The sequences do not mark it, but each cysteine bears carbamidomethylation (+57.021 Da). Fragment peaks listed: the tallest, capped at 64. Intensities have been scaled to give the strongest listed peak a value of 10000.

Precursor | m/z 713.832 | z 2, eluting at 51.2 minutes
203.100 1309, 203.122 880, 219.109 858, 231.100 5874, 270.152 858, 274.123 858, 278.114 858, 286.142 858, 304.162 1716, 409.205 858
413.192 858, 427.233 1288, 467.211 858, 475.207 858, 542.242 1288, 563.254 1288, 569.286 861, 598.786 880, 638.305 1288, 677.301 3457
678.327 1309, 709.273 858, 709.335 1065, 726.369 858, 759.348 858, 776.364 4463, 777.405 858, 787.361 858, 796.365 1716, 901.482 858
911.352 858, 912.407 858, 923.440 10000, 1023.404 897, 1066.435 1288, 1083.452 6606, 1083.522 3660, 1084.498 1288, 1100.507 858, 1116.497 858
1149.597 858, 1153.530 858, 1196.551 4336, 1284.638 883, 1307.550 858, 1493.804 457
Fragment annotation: y2 304.162; y4 563.254; y5 677.301; y6 776.364; y7 923.440; y8 1083.452; y8(2+) 542.242; y9 1196.551; y9(2+) 598.786; b2 231.100; y6-NH3 759.348; y8-NH3 1066.435; a2 203.100; internal IC 274.123
Ranking:
1. TEICFVNCVER 90%
PTMs: only the fixed ones
Calculated mass: 1425.6381 Da
Explained intensity: 57%
Backbone bonds with an ion: 7 of 10
Measured neutral mass: 1425.649 Da

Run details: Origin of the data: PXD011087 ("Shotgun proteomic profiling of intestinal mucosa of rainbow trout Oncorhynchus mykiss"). The biological source of the sample is Oncorhynchus mykiss. Cleaved with trypsin. Spectrometer: TripleTOF 5600.